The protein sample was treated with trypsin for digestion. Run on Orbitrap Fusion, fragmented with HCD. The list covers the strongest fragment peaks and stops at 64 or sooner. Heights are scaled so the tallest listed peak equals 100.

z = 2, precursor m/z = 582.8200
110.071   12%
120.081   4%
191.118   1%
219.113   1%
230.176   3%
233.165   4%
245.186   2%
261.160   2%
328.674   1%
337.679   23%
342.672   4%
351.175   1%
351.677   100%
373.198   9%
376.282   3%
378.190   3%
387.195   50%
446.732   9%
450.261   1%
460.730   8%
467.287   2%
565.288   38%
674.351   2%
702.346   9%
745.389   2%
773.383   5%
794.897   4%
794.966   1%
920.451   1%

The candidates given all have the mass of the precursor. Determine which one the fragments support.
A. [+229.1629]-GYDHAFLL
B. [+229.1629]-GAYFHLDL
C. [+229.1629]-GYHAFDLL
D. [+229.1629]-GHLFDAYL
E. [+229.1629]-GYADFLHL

Answer: A, [+229.1629]-GYDHAFLL. Tally of matched b and y ions: 9 for A, 0 for B, 4 for C, 0 for D and 1 for E.

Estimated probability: 95%
Ion assignments: 110.07 = imm H | 120.08 = imm F | 191.12 = AF-28 internal | 219.11 = AF internal | 233.17 = FL-28 internal | 245.19 = y2 | 261.16 = FL internal | 342.67 = b4-18(2+) | 351.68 = b4(2+) | 378.19 = b5-18(2+) | 387.20 = b5(2+) | 450.26 = b2 | 460.73 = b6(2+) | 565.29 = b3 | 674.35 = a4 | 702.35 = b4 | 745.39 = a5 | 773.38 = b5 | 920.45 = b6